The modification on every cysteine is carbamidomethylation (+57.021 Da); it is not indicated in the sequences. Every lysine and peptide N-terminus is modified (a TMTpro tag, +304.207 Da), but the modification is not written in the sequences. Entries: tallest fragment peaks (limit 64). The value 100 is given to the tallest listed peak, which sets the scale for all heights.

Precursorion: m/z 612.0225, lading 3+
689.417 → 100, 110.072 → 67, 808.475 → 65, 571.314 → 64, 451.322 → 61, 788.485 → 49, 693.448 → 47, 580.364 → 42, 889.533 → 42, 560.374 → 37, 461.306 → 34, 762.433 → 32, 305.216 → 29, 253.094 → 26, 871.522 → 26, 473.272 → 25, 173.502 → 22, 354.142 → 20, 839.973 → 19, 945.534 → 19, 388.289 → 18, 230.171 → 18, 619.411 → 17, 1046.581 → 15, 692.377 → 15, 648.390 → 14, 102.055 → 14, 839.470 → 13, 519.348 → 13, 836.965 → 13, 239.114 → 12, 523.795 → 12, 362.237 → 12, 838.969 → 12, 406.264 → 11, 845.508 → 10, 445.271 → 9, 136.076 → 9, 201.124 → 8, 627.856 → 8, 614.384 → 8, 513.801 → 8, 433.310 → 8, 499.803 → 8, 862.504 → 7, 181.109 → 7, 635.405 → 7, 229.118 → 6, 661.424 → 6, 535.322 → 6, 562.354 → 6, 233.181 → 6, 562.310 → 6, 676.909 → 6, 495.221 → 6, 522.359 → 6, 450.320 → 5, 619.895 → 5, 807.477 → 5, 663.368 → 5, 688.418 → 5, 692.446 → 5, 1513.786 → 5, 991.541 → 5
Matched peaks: y1 +K = 451.322 | y2 +Q[Deamidated] = 580.364 | y3 +L = 693.448 | y4 +D = 808.475 | y5 +H = 945.534 | y5++ = 473.272 | y6 +T = 1046.581 | y6++ = 523.795 | b1 +G = 362.237 | b2 +V = 461.306 | b3 +V = 560.374 | b4 +E = 689.417 | b5 +V = 788.485 | b6 +T = 889.533 | b7++ +H = 513.801 | b8++ +D = 571.314 | b9++ +L = 627.856 | b10++ +Q[Deamidated] = 692.377 | y2-H2O = 562.354 | b6-H2O = 871.522 | b8-H2O++ = 562.310 | a2 = 433.310 | a4 = 661.424 | int(VT) = 201.124 | int(VE) = 229.118 | int(TH) = 239.114 | int(HD) = 253.094 | int(THD) = 354.142 | int(HDLQ[Deamidated]) = 495.221 | imm. E = 102.055 | imm. H = 110.072 | whole tag = 305.216
Candidates:
1. GVVEVTHDLQ[Deamidated]K (very high, 99%)
Mods: deamidation on Q10
Calculated mass: 1833.0493 Da
Precursor error: -2.0 ppm
Intensity explained: 73%
Bond coverage: 10 of 10
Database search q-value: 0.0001
Source protein: Serpin H1 (Serpinh1, P19324)
Protein's organism: Mus musculus
Precursor neutral mass: 1833.046 Da

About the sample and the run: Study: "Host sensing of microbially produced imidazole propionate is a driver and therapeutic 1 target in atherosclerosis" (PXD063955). Sample organism: Mus musculus. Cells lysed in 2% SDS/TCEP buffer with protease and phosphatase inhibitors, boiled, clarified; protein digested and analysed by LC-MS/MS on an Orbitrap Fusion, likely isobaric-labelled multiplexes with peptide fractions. The protease here was trypsin. The fragmentation method was HCD, and the measurements were made on Orbitrap Fusion.